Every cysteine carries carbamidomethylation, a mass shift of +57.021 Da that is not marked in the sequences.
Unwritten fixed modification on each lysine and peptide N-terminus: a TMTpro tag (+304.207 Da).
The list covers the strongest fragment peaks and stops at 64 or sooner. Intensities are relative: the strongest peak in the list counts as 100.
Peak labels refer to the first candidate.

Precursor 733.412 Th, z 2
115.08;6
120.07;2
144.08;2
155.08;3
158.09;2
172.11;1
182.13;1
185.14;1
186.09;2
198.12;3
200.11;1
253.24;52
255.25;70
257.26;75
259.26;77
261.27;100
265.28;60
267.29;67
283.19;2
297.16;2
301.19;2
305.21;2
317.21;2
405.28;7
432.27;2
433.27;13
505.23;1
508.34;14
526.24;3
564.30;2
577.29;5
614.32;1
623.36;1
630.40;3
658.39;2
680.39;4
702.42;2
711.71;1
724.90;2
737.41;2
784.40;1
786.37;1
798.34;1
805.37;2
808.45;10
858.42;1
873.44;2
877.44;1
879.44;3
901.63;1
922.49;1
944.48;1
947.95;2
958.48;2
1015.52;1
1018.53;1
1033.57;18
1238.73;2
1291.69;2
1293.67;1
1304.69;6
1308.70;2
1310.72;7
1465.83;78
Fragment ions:
mz,ion
508.34,y2 +GK
623.36,y3 +D
680.39,y4 +G
737.41,y5 +G
808.45,y6 +A
1033.57,y8 +PQ
433.27,b1 +Q
658.39,b3 +PQ
958.48,b7
1015.52,b8 +G
405.28,a1
630.40,a3
724.90,prec-NH3++
1465.83,prec
305.21,whole tag
Best hit: QPQAGGDGK [very likely, 90%]
Elemental formula: C50[13C]14H106N14[15N]4O20; Theoretical neutral mass: 1464.8182 Da; Intensity explained: 21%; Bonds covered: 7 of 8; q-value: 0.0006; Protein: Heterogeneous nuclear ribonucleoprotein U (Hnrnpu, A0A8C2MNN1); Residues: 200-208; Neutral mass: 1464.809 Da

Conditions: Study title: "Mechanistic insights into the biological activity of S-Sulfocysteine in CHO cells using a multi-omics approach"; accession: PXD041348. The sample analysed here came from Cricetulus griseus. Sample conditions: run type: fraction series; strain: CHO-K1 GS; material: cells; extract: tryptic peptides, high pH reversed-phase fraction; fraction: fraction 2. Enzyme used for proteolysis: trypsin. Instrument: timsTOF Pro.